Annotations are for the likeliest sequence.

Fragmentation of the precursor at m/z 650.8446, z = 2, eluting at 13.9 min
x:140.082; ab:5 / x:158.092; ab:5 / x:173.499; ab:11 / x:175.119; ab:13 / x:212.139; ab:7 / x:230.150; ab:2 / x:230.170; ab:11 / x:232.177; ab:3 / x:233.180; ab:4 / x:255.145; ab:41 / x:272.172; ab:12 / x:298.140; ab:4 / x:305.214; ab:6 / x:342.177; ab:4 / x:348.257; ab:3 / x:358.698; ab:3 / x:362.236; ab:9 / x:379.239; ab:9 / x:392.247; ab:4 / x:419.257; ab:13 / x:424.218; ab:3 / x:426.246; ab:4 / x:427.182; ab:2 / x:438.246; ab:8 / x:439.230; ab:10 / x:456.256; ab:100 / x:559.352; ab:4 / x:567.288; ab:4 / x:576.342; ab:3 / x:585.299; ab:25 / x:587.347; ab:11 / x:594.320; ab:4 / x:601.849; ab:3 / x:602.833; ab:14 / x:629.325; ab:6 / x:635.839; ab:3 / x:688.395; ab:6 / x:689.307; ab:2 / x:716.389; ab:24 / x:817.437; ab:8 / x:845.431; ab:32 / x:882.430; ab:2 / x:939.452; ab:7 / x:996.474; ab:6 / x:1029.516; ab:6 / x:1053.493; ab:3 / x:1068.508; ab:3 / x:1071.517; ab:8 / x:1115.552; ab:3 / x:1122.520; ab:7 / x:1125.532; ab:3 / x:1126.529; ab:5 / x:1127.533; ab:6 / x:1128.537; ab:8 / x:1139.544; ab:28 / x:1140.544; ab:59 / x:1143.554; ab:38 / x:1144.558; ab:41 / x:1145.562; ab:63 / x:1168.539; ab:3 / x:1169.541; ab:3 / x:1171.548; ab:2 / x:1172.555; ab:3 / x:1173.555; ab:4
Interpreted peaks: 175.119 [y1 +R] | 272.172 [y2 +P] | 456.256 [y4 +PS] | 585.299 [y5 +E] | 882.430 [y8 +PAE] | 939.452 [y9 +G] | 362.236 [b1 +(+304.21)-G] | 419.257 [b2 +G] | 587.347 [b4 +PA] | 716.389 [b5 +E] | 845.431 [b6 +E] | 1029.516 [b8 +PS] | 158.092 [y1-NH3] | 255.145 [y2-NH3] | 342.177 [y3-NH3] | 438.246 [y4-H2O] | 439.230 [y4-NH3] | 567.288 [y5-H2O] | 559.352 [a4] | 688.395 [a5] | 817.437 [a6] | 298.140 [int PAE] | 427.182 [int PAEE] | 305.214 [whole tag]
Candidate sequences:
- (+304.21)-GGPAEEPSPR (almost certain)
Modifications: a TMTpro tag on the N-terminus
Chemical formula: C49[13C]7H90N14[15N]2O19
Precursor error: +0.2 ppm
Explained intensity: 47%
Observed mass: 1299.675 Da

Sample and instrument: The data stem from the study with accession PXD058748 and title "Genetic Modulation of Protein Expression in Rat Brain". Sample origin: Rattus norvegicus. Sample details: material: whole brain. The peptides come from proteins digested with trypsin. The fragmentation method was HCD, and the measurements were made on Orbitrap Fusion.